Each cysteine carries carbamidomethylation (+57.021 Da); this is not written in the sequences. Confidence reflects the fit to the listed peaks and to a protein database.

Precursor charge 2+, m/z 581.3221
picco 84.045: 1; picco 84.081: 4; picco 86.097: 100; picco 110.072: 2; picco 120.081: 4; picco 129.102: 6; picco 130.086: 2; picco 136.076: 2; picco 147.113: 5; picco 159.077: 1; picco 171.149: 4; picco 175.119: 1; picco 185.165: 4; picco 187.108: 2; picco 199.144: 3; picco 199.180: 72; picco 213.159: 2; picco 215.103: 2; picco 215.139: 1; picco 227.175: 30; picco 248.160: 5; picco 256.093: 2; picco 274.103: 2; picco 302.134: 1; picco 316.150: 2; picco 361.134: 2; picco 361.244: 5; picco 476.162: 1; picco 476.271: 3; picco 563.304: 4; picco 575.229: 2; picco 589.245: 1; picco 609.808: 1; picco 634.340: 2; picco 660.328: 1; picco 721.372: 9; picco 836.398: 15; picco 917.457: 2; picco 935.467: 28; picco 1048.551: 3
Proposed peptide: IIVDSASDLTK (confidence 0.99)
PTMs: none | Monoisotopic mass: 1160.6289 Da | Bond coverage: 10 of 10 | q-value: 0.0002 | Neutral mass: 1160.630 Da | Order taken from the database: none
Labelled peaks: y1 at 147.113; y2 at 248.160; y3 at 361.244; y4 at 476.271; y5 at 563.304; y6 at 634.340; y7 at 721.372; y8 at 836.398; y9 at 935.467; y10 at 1048.551; b2 at 227.175; y1-H2O at 129.102; y1-NH3 at 130.086; y9-H2O at 917.457; a2 at 199.180; int SA at 159.077; int IV-CO at 185.165; int VD-CO at 187.108; int IV at 213.159; int VD at 215.103; int LT at 215.139; int DSA-H2O at 256.093; int DSA at 274.103; int VDS at 302.134; int SDL at 316.150; int DSAS at 361.134; imm K-NH3 at 84.081; imm L/I at 86.097

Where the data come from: The specimen is from Roseburia intestinalis L1-82. Experimental condition: strain: L1-82; genome: PRJNA30005; medium: YCFA with 0.5% acetylated galactoglucomannan; time: mid-exponential phase. Enzyme: trypsin. Mass spectrometer: Q Exactive. Fragmentation method: HCD.